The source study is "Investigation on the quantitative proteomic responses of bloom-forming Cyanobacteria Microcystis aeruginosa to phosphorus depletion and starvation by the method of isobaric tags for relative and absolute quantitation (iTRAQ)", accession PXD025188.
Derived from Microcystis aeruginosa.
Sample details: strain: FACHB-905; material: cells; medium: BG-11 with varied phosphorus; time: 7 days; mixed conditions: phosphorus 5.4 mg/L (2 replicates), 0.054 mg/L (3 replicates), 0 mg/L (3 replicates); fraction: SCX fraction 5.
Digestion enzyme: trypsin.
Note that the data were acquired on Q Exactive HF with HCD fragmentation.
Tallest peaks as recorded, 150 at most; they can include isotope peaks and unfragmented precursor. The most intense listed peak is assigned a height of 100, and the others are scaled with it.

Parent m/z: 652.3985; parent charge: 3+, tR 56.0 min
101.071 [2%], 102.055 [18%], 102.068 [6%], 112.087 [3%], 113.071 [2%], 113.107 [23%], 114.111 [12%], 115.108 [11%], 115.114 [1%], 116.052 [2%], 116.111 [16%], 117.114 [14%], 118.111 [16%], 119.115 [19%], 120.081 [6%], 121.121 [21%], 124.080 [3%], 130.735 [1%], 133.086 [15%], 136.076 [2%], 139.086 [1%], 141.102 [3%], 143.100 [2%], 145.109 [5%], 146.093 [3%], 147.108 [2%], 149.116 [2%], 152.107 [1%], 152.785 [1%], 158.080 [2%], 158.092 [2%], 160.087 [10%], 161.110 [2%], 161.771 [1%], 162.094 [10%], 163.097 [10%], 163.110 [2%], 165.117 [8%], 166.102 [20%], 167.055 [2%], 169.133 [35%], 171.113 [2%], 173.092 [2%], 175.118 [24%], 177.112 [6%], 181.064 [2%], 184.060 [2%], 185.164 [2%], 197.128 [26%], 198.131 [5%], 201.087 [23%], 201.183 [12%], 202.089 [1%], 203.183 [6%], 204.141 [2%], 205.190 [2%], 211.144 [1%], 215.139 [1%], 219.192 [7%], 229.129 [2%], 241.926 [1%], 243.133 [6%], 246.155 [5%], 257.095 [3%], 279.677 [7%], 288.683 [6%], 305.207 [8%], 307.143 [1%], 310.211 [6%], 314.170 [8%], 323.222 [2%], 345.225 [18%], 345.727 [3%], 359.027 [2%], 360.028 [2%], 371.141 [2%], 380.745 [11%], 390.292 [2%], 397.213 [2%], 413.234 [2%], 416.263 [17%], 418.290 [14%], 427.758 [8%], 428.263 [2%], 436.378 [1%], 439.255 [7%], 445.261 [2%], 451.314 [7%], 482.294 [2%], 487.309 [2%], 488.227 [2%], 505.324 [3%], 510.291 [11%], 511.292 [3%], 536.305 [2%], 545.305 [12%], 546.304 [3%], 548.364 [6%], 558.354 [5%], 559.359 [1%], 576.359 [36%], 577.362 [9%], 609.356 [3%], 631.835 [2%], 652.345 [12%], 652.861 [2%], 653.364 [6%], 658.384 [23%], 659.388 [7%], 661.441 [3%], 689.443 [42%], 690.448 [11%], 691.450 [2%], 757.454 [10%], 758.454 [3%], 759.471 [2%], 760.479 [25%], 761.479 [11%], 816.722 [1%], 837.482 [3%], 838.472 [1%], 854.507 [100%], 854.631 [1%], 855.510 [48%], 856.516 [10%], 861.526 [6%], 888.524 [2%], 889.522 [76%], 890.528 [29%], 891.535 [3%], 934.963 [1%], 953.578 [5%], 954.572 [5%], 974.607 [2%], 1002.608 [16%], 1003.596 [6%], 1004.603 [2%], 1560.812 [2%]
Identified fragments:
y1 +R	175.118
y2 +A	246.155
y3 +V	345.225
y4 +A	416.263
y5 +E	545.305
y6 +L	658.384
y7 +V	757.454
y8 +P	854.507
y8++	427.758
y9 +V	953.578
b1 +(+304.21)-I	418.290
b2 +S	505.324
b3 +A	576.359
b4 +I	689.443
b5 +A	760.479
b6 +E	889.522
b7 +L	1002.608
y1-NH3	158.092
y2-NH3	229.129
y8-NH3	837.482
b2-H2O	487.309
b3-H2O	558.354
a3	548.364
a6	861.526
VP-CO internal	169.133
AV internal	171.113
AE-CO internal	173.092
VP internal	197.128
AE internal	201.087
EL-CO internal	215.139
EL internal	243.133
LVP internal	310.211
IAE internal	314.170
ELVP internal	439.255
PVLEA internal	510.291
PVLEAV internal	609.356
E immonium	102.055
R-NH3 immonium	112.087
reporter	113.107
reporter	114.111
reporter	115.108
reporter	115.114
reporter	116.111
reporter	117.114
reporter	118.111
reporter	119.115
reporter	121.121
VP internal iso1	198.131
AE internal iso1	202.089
y8++ iso1	428.263
PVLEA internal iso1	511.292
y5 iso1	546.304
b3-H2O iso1	559.359
b3 iso1	577.362
y6 iso1	659.388
b4 iso1	690.448
b4 iso2	691.450
y7 iso1	758.454
b5 iso1	761.479
y8 iso1	855.510
y8 iso2	856.516
b6 iso1	890.528
b6 iso2	891.535
Sequence: (+304.21)-ISAIAELVPVLEAVAR
Conf.: 0.99
Other contenders: none
Formula: C82[13C]7H155N22[15N]O25; Calculated mass: 1954.1770 Da; Bonds covered: 15 of 15; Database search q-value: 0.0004; Source protein: Chaperonin GroEL (groEL2, B0JMZ9); Location: 225-240; Precursor neutral mass: 1954.174 Da